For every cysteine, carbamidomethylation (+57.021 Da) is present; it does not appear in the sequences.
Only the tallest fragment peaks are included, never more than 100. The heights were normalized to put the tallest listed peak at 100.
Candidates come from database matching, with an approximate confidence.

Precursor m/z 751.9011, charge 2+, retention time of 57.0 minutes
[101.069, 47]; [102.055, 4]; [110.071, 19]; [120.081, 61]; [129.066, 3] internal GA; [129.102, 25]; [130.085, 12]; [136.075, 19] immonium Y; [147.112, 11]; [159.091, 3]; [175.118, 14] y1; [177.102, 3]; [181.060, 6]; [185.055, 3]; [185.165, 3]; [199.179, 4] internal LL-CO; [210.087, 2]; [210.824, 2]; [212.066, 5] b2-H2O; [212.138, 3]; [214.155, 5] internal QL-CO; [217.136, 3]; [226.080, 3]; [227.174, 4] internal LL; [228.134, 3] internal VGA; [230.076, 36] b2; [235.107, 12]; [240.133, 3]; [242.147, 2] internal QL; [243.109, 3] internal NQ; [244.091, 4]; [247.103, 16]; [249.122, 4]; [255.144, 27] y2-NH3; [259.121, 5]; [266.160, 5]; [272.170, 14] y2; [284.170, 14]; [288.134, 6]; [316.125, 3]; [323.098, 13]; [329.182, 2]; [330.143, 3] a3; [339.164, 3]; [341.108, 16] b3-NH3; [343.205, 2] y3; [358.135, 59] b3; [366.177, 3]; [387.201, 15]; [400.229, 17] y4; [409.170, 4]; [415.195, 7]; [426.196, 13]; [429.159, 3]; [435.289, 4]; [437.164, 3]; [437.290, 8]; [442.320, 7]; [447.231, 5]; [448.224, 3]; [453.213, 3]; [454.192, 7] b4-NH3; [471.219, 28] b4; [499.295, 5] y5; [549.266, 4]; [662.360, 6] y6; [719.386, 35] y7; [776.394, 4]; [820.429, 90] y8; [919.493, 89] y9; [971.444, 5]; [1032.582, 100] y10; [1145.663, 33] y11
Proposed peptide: DNQLLVTGYVGAPR (confident)
Molecular formula: C66H107N19O21
Calculated monoisotopic mass: 1501.7889 Da
Bonds covered: 12 of 13
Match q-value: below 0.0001
Protein: CMP/dCMP-type deaminase domain-containing protein (HMPREF9195_01814, A0AA87TEC7)
Measured neutral mass: 1501.788 Da
Order not shown by the fragments: D1-N2

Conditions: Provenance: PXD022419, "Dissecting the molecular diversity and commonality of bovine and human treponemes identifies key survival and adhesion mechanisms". Sample conditions: material: cell pellet. The proteins underwent trypsin digestion. Recorded on Q Exactive.